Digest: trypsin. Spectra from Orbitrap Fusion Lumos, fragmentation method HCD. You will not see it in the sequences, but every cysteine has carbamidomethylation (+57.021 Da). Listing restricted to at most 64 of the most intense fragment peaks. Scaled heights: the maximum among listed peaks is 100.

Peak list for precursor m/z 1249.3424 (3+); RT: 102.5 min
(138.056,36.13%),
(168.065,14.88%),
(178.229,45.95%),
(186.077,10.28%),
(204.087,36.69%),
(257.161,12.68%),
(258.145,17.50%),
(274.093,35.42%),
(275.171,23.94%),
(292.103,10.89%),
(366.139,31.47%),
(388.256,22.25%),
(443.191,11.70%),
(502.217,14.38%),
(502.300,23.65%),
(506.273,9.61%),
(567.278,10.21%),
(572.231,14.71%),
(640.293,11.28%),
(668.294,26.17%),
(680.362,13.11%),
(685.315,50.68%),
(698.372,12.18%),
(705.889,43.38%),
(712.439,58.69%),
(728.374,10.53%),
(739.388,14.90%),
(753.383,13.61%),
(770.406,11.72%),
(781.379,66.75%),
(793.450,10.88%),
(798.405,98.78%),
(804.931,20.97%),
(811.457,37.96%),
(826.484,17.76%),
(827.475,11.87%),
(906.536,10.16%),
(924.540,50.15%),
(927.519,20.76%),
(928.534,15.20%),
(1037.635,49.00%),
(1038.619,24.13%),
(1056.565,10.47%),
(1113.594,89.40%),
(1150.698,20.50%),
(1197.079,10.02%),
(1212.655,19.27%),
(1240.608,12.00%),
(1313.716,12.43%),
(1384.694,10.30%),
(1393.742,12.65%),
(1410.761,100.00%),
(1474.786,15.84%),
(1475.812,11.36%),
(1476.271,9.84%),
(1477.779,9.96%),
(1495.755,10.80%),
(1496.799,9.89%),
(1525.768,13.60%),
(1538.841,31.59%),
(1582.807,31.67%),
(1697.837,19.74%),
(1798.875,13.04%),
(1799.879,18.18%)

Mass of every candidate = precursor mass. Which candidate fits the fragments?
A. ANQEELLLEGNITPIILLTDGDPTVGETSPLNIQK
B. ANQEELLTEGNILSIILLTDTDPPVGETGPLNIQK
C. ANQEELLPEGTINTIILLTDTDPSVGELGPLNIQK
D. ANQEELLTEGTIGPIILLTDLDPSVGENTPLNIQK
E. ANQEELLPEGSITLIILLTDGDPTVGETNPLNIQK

E
Per candidate, the matched b and y ions number 9 for A, 10 for B, 9 for C, 13 for D and 22 for E.

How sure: 90%
Labelled peaks:
| m/z | ion |
|---|---|
| 275.171 | y2 |
| 388.256 | y3 |
| 502.300 | y4 |
| 712.439 | y6 |
| 826.484 | y7 |
| 927.519 | y8 |
| 1056.565 | y9 |
| 1113.594 | y10 |
| 1212.655 | y11 |
| 1313.716 | y12 |
| 1410.761 | y13 |
| 705.889 | y13 2+ |
| 1525.768 | y14 |
| 1582.807 | y15 |
| 1697.837 | y16 |
| 1798.875 | y17 |
| 1474.786 | y28 2+ |
| 443.191 | b4 |
| 572.231 | b5 |
| 685.315 | b6 |
| 798.405 | b7 |
| 1495.755 | b14 |
| 257.161 | y2-H2O |
| 258.145 | y2-NH3 |
| 1393.742 | y13-NH3 |
| 668.294 | b6-NH3 |
| 781.379 | b7-NH3 |
| 1477.779 | b14-H2O |
| 770.406 | a7 |
| 1799.879 | y17 iso1 |